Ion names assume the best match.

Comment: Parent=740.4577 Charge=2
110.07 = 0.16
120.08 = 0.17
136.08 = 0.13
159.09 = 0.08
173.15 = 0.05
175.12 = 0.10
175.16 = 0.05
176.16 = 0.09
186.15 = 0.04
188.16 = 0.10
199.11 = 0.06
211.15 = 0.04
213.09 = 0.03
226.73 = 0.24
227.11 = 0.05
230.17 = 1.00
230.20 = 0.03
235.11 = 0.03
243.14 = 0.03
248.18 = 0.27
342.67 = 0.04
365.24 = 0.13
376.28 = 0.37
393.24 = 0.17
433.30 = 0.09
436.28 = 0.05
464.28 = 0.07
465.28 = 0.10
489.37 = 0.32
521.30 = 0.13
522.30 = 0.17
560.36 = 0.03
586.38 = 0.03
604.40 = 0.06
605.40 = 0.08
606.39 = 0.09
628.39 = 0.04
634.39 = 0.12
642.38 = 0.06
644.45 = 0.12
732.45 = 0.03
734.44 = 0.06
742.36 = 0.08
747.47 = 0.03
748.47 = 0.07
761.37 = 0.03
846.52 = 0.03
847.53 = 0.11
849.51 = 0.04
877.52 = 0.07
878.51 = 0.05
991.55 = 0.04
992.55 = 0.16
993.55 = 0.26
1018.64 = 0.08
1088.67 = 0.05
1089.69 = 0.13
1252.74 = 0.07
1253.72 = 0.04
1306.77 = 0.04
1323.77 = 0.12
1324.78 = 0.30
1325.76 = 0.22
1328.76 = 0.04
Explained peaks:
  376.28 y1
  489.37 y2
  604.40 y3
  846.52 y5
  393.24 b1
  464.28 b2
  521.30 b3
  634.39 b4
  747.47 b5
  991.55 b7
  586.38 y3-18
  365.24 a1
  436.28 a2
  606.39 a4
  136.08 imm Y
  230.17 intact tag
Top hit: (+229.16)-YAGILEDLK(+229.16) (confidence 99%)
PTMs: a TMT 6/10/11-plex tag on the N-terminus and a TMT 6/10/11-plex tag on K9 | Formula: C63[13C]8H116N12[15N]2O19 | Share of listed intensity explained: 39% | Order taken from the database: none

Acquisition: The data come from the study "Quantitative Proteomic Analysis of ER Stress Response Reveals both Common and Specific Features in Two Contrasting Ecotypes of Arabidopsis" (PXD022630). Sample origin: Arabidopsis thaliana. Sample conditions: material: whole seedlings. Proteolytic enzyme: trypsin. Acquisition details: instrument Q Exactive, fragmentation HCD.